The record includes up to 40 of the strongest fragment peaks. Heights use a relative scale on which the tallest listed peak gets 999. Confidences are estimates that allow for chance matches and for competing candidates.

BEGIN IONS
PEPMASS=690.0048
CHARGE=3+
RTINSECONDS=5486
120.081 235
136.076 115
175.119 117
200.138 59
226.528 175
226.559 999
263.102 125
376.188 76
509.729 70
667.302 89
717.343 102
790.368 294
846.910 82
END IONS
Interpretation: FDLLFVVTDDVDENRDR (prob. 90%)
Modified residues: none; Molecular formula: C90H138N24O32; Calculated monoisotopic mass: 2066.9909 Da; Precursor mass error: +0.8 ppm; Share of listed intensity explained: 43%; Cleavages seen: 6 of 16
Labelled peaks:
175.119 y1
509.729 y8²⁺
667.302 y11²⁺
790.368 y13²⁺
846.910 y14²⁺
263.102 b2
376.188 b3
120.081 imm F

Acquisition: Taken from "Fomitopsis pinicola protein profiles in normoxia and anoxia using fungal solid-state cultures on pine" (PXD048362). The sample originates from Fomitopsis pinicola. Protease for the digest: trypsin. Mass spectrometer used: Orbitrap Exploris 480.